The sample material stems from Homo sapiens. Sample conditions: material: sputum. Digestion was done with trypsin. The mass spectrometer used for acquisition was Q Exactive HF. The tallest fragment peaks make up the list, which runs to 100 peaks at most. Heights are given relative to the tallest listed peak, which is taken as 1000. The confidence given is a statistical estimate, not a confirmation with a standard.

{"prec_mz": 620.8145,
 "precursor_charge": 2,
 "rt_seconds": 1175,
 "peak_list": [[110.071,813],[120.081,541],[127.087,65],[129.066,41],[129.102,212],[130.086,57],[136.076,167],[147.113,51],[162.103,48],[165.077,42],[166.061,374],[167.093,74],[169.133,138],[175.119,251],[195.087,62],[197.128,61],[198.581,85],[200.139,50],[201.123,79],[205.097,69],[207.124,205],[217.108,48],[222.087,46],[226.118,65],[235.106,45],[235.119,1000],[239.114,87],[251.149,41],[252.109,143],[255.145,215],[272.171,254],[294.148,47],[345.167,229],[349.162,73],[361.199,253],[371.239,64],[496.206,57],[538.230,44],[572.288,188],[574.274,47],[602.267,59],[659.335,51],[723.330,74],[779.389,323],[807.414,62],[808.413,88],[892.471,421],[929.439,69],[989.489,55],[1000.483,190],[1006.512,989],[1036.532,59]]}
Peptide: PHNIC[Carbamidomethyl]TFVPR, probability 0.99
Chemical formula: C55H85N17O14S; Calculated monoisotopic mass: 1239.6183 Da; Matched intensity: 66%; Bonds covered: 8 of 9; From protein: Myeloblastin (PRTN3, P24158)
Fragment ions:
110.071: imm. H
120.081: imm. F
169.133: internal VP-CO
175.119: y1
197.128: internal VP
207.124: a2
217.108: b2-H2O
235.119: b2
252.109: internal HN
255.145: y2-NH3
272.171: y2
349.162: b3
371.239: y3
572.288: y9 2+
723.330: b6
779.389: y6
892.471: y7
989.489: y8-NH3
1006.512: y8